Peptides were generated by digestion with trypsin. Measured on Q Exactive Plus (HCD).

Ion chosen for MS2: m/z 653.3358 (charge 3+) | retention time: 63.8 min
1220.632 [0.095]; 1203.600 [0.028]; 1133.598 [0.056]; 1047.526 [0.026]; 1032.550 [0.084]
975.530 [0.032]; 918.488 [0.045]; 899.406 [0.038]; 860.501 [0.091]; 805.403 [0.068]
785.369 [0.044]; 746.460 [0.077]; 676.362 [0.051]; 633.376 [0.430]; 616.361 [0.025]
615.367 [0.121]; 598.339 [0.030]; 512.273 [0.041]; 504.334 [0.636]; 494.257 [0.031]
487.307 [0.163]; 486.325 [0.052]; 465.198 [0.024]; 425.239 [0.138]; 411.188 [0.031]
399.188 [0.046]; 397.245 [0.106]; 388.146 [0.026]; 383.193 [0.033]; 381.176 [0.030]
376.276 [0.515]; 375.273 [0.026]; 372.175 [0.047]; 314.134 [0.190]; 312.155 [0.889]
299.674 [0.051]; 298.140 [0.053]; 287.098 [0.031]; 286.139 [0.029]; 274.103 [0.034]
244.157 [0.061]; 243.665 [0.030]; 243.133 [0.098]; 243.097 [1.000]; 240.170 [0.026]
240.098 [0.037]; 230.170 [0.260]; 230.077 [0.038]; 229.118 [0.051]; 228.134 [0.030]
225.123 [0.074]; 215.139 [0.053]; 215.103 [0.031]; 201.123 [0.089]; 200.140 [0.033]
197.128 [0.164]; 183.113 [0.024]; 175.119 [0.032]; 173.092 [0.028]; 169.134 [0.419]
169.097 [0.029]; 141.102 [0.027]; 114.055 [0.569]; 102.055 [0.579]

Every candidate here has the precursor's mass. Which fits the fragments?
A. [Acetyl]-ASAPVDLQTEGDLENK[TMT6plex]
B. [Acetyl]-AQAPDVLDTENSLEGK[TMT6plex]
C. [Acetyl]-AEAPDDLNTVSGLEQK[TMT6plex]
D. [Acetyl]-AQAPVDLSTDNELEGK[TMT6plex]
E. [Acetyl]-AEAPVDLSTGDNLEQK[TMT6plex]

[Acetyl]-AEAPVDLSTGDNLEQK[TMT6plex], option E. Number of matched b and y ions: 2 for A, 2 for B, 8 for C, 2 for D and 13 for E.

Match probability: 99%
Fragment annotation:
  376.276 y1 +K[TMT6plex]
  504.334 y2 +Q
  633.376 y3 +E
  746.460 y4 +L
  860.501 y5 +N
  975.530 y6 +D
  1032.550 y7 +G
  1133.598 y8 +T
  1220.632 y9 +S
  114.055 b1 +[Acetyl]-A
  243.097 b2 +E
  314.134 b3 +A
  411.188 b4 +P
  486.325 y2-H2O
  487.307 y2-NH3
  244.157 y2-NH3^2+
  615.367 y3-H2O
  1203.600 y9-NH3
  215.103 a2
  286.139 a3
  383.193 a4
  141.102 AP-CO internal
  169.097 AP internal
  169.134 PV-CO internal
  183.113 LS-H2O internal
  197.128 PV internal
  200.140 NL-CO internal
  201.123 LS internal
  215.139 LE-CO internal
  225.123 LE-H2O internal
  228.134 NL internal
  229.118 DL internal
  230.077 DN internal
  243.133 LE internal
  274.103 TGD internal
  287.098 GDN internal
  298.140 EAP internal
  312.155 PVD internal
  388.146 TGDN internal
  425.239 PVDL internal
  512.273 PVDLS internal
  102.055 immonium E
  230.170 intact tag